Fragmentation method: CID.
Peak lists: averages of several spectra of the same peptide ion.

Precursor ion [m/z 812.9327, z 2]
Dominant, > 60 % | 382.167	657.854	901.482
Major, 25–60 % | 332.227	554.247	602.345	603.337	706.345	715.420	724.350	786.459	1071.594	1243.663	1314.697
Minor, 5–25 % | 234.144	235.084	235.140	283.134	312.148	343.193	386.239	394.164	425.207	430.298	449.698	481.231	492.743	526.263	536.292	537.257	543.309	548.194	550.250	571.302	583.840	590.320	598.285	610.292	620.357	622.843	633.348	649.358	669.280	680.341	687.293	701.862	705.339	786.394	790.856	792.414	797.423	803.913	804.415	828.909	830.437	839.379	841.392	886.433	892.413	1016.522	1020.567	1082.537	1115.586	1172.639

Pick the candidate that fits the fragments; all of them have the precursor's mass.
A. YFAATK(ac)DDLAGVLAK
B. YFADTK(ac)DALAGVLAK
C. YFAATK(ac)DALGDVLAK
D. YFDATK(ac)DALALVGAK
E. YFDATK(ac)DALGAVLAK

YFAATK(ac)DALGDVLAK, listed as C. Matching b and y ions: 14 for A, 6 for B, 16 for C, 2 for D and 4 for E.

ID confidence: almost certain, 99%
Annotated peaks:
y4: 430.298
y6: 602.345
y7: 715.420
y8: 786.459
y9: 901.482
y10: 1071.594
y10^2: 536.292
y11: 1172.639
y12: 1243.663
y13: 1314.697
y13^2: 657.854
b3: 382.167
b5: 554.247
b6: 724.350
b7: 839.379
b11^2: 598.285
y13-NH3^2: 649.358
b6-H2O: 706.345
b8-H2O: 892.413
a2: 283.134
a5: 526.263
parent-H2O^2: 803.913
parent-NH3^2: 804.415
ATK(ac) internal: 343.193